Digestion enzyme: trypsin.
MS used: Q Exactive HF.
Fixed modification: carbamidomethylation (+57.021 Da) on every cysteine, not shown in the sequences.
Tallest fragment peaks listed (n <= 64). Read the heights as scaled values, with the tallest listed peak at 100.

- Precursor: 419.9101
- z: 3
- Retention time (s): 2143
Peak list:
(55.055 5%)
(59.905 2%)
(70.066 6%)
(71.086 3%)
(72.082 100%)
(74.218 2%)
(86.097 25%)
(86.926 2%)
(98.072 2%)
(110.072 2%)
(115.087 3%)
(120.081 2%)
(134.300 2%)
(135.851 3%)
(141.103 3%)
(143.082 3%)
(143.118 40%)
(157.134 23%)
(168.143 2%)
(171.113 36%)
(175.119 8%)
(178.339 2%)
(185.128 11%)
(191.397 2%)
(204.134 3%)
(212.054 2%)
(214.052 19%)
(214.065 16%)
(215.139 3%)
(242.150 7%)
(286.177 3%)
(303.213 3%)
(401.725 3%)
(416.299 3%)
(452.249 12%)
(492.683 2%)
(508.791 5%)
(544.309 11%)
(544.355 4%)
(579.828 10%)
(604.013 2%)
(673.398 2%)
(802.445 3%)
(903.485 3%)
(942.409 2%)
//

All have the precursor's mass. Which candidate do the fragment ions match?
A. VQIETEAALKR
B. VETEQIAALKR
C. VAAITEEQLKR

C (VAAITEEQLKR). Count of matched b and y ions: 4 for A, 4 for B and 14 for C.

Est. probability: 0.99
Ion assignments: {"immonium V": 72.082, "immonium L/I": 86.097, "internal AA-CO": 115.087, "internal AA": 143.082, "a2": 143.118, "internal AI-CO": 157.134, "b2": 171.113, "y1": 175.119, "internal AI": 185.128, "internal IT": 215.139, "b3": 242.150, "internal AIT": 286.177, "y2": 303.213, "y6^2": 401.725, "y3": 416.299, "y7^2": 452.249, "y8^2": 508.791, "y9^2": 544.309, "y4": 544.355, "y10^2": 579.828, "y5": 673.398, "y6": 802.445, "y7": 903.485}